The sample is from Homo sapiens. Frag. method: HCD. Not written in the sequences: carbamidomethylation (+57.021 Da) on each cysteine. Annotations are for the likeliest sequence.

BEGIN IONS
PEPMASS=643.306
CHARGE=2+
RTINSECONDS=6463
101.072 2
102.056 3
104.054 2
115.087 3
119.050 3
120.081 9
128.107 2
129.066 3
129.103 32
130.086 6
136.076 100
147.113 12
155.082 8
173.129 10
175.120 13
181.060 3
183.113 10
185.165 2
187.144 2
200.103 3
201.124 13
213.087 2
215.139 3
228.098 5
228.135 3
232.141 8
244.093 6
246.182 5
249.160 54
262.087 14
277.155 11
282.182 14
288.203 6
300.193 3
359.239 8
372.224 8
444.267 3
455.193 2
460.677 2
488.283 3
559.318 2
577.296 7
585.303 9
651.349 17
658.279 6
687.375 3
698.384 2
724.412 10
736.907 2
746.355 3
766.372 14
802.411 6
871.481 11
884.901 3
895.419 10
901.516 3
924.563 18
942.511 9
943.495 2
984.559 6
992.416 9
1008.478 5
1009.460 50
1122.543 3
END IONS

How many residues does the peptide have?
Residues: 10.

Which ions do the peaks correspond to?
175.120 is y1 +R, 288.203 is y2 +L, 359.239 is y3 +A, 488.283 is y4 +E, 651.349 is y5 +Y, 766.372 is y6 +D, 895.419 is y7 +Q(+0.98), 1009.460 is y8 +N, 1122.543 is y9 +L, 277.155 is b2 +YL, 249.160 is a2, 228.135 is int. LN, 244.093 is int. NQ(+0.98), 102.056 is E immonium, 136.076 is Y immonium

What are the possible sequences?
* YLNQ(+0.98)DYEALR 0.98